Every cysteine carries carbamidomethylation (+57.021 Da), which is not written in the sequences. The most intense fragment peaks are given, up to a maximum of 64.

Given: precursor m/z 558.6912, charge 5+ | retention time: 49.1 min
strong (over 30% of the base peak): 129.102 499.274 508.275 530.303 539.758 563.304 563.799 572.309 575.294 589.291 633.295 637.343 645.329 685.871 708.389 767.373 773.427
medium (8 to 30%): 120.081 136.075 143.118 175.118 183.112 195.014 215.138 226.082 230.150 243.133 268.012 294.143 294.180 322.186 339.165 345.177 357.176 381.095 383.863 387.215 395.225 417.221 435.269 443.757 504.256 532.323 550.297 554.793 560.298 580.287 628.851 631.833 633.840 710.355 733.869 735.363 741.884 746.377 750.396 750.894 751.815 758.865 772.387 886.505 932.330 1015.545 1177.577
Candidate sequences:
- TKDSKLEM(+15.99)EVLENLQELKDLNQR (firm)
Mods: oxidation on M8 | Chemical formula: C117H201N33O43S | Calculated mass: 2788.4277 Da | Error: -2.9 ppm | Share of listed intensity explained: 61% | Bond coverage: 16 of 22 | Taxon: Homo sapiens | Order not shown by the fragments: T1-K2, S4-K5, L6-E9, N21-Q22
Peak labels: 175.118 = y1; 417.221 = y3; 530.303 = y4; 645.329 = y5; 773.427 = y6; 387.215 = y6^2+; 886.505 = y7; 443.757 = y7^2+; 1015.545 = y8; 508.275 = y8^2+; 572.309 = y9^2+; 628.851 = y10^2+; 685.871 = y11^2+; 750.396 = y12^2+; 230.150 = b2; 345.177 = b3; 560.298 = b5; 539.758 = b9^2+; 1177.577 = b10; 589.291 = b10^2+; 710.355 = b12^2+; 767.373 = b13^2+; 499.274 = y8-H2O^2+; 563.304 = y9-H2O^2+; 563.799 = y9-NH3^2+; 741.884 = y12-NH3^2+; 580.287 = b10-H2O^2+; 758.865 = b13-NH3^2+; 215.138 = internal LE-CO; 243.133 = internal LE; 339.165 = internal LEN-H2O; 357.176 = internal LEN; 750.894 = y12^2+ isotope

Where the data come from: The biological material was derived from Homo sapiens. Proteins were proteolysed with trypsin. For these spectra the fragmentation method was HCD.